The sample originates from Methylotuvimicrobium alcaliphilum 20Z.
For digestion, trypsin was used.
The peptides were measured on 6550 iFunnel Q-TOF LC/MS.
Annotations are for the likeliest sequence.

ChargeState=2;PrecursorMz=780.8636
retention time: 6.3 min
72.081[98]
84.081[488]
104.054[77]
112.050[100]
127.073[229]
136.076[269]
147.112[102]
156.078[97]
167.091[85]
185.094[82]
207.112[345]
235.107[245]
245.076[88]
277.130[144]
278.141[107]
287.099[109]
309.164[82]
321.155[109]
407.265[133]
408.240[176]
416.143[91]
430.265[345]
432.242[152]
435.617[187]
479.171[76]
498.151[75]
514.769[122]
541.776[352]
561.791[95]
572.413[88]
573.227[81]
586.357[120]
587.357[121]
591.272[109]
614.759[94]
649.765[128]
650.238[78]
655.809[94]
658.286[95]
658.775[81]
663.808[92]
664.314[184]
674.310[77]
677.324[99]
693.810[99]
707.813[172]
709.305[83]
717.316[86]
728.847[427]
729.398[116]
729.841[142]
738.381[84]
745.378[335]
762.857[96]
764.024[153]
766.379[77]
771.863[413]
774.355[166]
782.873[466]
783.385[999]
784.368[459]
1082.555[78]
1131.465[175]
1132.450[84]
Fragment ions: immonium V = 72.081; immonium K-NH3 = 84.081; immonium M = 104.054; immonium Y = 136.076; y1 = 147.112; a2 = 207.112; b2 = 235.107; internal DGN = 287.099; y4 = 430.265; b4 = 479.171; y10^2 = 541.776; y5 = 586.357; b11^2 = 614.759; b12-NH3^2 = 649.765; b6 = 650.238; b12^2 = 658.286; y12^2 = 663.808; b13^2 = 707.813; prec-H2O^2 = 771.863; y10 = 1082.555; b10 = 1131.465
ID: AYEDGNMGHRPSVK 99%
Modified residues: none
Chemical formula: C65H101N21O22S
Monoisotopic mass: 1559.7151 Da
Explained intensity: 36%
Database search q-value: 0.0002
From protein: Glutamine synthetase (glnA, G4T2S0)
Residues: 164-177
Order not shown by the fragments: A1-Y2, E3-D4, G5-N6, M7-H9